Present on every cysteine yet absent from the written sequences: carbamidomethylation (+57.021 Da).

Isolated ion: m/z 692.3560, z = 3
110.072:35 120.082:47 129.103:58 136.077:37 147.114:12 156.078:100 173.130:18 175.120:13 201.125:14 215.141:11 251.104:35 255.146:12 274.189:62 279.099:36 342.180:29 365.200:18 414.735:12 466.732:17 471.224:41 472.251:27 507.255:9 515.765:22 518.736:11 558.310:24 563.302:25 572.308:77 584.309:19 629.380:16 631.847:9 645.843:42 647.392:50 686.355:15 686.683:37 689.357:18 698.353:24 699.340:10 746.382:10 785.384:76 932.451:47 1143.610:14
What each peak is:
  156.078 y1 +H
  255.146 y2 +V
  342.180 y3 +S
  471.224 y4 +E
  584.309 y5 +I
  698.353 y6 +N
  785.384 y7 +S
  932.451 y8 +F
  466.732 y8 2+
  365.200 b6 2+
  414.735 b7 2+ +V
  472.251 b8 2+ +D
  515.765 b9 2+ +S
  1143.610 b10 +L
  572.308 b10 2+
  645.843 b11 2+ +F
  689.357 b12 2+ +S
  746.382 b13 2+ +N
  507.255 b9-NH3 2+
  563.302 b10-H2O 2+
  686.355 precursor-H2O 3+
  686.683 precursor-NH3 3+
  173.130 internal SL-CO
  201.125 internal SL
  110.072 immonium H
  120.082 immonium F
What it could be:
1. KTDRLDVDSLFSNIESVH (99%)
Error: +6.3 ppm; Cleavages seen: 12 of 17; From protein: Rho guanine nucleotide exchange factor 38 (ARHGEF38, Q9NXL2); Stretches of unproven order: K1-D6

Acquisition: This sample is of Homo sapiens origin. MS2 fragmentation method: HCD.